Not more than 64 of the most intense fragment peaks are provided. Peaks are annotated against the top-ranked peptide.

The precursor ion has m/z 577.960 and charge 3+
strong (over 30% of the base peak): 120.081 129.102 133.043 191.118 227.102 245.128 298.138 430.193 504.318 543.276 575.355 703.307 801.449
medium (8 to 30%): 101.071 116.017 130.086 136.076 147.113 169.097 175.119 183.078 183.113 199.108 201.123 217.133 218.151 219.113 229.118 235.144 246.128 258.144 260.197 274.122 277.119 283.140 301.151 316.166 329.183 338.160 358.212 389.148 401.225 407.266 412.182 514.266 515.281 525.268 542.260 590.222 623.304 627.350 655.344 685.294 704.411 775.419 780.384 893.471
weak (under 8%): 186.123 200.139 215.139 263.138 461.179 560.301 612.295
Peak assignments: imm. F (120.081) | y4 (504.318) | y1-H2O (129.102) | y7 (801.449) | internal-PF (245.128) | b5 (543.276) | imm. C(cam) (133.043) | b4 (430.193) | y5 (575.355) | internal-PEA (298.138) | b6 (703.307) | internal-PE (227.102) | y1 (147.113) | y2 (260.197) | y7^2 (401.225) | internal-PF-CO (217.133) | internal-IC(cam)-CO (246.128) | b4-H2O (412.182) | internal-PE-CO (199.108) | y1-NH3 (130.086) | internal-C(cam)LD (389.148) | internal-PFL (358.212) | b3-H2O (283.140) | internal-LD (229.118) | internal-APF (316.166) | internal-IC(cam) (274.122) | b3 (301.151) | internal-KE (258.144) | internal-PEAPF (542.260) | y9^2 (515.281) | internal-LD-CO (201.123) | y3 (407.266) | b5-H2O (525.268) | b6-H2O (685.294) | internal-PEAPFL (655.344) | internal-AP (169.097) | internal-GK (186.123) | b5-H2O^2 (263.138)
Top hit: N(deam)GKEIC(cam)LDPEAPFLK
Probability correct: 0.99
Elemental formula: C77H122N18O25S; Bonds covered: 10 of 14; Taxon: Homo sapiens; Measured neutral mass: 1730.858 Da; Order not fixed by the main ion series: N1-K3, L7-D8, P9-E10

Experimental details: The biological source of the sample is Homo sapiens. Experimental condition: material: cell culture supernatant; extract: secreted protein fraction; treatment: interleukin 1-beta; method: data-dependent LC-MS/MS, Q Exactive, label-free. Protease: trypsin. Fragmentation | HCD.